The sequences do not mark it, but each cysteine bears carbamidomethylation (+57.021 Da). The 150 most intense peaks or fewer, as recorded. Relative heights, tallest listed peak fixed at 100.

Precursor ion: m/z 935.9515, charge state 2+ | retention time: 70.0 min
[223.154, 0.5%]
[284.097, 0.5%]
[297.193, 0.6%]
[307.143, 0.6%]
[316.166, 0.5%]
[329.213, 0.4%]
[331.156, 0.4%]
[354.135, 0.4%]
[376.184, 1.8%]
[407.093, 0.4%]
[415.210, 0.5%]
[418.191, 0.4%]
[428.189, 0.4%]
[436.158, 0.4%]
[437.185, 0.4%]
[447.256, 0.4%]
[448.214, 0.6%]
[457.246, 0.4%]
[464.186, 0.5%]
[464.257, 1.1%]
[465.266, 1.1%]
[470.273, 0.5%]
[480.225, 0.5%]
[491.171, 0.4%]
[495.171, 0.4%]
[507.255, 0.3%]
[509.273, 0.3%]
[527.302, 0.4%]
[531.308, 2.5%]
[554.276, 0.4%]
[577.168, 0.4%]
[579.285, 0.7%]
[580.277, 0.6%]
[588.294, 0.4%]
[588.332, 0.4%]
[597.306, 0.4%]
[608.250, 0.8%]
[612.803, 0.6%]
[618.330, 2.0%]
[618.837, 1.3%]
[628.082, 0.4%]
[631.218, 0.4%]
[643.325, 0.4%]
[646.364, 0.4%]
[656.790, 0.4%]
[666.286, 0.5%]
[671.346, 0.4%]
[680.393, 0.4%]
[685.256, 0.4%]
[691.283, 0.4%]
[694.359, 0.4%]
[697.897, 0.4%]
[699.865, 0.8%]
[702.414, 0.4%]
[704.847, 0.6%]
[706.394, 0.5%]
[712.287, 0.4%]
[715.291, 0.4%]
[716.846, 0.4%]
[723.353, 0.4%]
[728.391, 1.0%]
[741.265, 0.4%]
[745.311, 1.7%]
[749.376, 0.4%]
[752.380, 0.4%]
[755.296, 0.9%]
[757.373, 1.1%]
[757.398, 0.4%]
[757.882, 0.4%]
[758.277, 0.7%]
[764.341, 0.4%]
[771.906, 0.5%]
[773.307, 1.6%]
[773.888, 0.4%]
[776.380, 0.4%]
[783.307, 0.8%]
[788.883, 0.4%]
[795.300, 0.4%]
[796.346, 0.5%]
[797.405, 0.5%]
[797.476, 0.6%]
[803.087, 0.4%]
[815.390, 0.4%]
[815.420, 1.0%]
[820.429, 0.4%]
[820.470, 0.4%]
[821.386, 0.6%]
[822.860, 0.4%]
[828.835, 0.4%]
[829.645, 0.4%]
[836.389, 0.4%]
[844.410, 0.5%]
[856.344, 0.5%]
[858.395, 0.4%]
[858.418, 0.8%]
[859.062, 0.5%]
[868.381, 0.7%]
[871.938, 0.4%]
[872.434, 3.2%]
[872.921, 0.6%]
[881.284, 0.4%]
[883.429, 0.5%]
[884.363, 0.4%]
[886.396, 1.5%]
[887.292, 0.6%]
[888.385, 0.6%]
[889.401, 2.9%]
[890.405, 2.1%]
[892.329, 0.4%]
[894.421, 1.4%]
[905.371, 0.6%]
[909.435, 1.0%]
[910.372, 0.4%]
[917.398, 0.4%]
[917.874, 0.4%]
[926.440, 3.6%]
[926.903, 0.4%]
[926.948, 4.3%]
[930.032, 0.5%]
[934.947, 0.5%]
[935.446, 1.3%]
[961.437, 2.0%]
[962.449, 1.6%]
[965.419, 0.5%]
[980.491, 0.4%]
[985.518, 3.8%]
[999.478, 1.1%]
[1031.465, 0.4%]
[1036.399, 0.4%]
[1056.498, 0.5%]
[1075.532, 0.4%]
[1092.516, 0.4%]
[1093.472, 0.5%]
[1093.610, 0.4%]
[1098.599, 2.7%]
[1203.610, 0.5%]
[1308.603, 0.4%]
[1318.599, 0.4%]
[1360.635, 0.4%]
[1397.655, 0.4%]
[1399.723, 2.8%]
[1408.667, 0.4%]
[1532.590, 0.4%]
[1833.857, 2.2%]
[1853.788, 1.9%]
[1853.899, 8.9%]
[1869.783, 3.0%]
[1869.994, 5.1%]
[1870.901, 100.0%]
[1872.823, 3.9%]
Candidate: ELDDYHLLGHVDAAFR [0.90]
Molecular formula: C84H123N23O26
Mass error: -6.7 ppm
Fragment matches: {"464.257": "y4", "579.285": "y5", "815.420": "y7", "872.434": "y8", "985.518": "y9", "1098.599": "y10", "618.330": "y11 2+", "699.865": "y12 2+", "757.373": "y13 2+", "773.307": "b6", "886.396": "b7", "999.478": "b8", "1056.498": "b9", "797.405": "y7-H2O", "755.296": "b6-H2O", "868.381": "b7-H2O", "745.311": "a6", "858.395": "a7", "1870.901": "parent"}

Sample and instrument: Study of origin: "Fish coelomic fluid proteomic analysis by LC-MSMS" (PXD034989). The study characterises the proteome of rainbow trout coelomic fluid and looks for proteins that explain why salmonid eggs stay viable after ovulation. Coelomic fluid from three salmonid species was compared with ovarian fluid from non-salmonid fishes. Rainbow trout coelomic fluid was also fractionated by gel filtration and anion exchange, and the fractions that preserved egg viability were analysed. The peptides result from digestion with trypsin. Spectrometer: timsTOF Pro.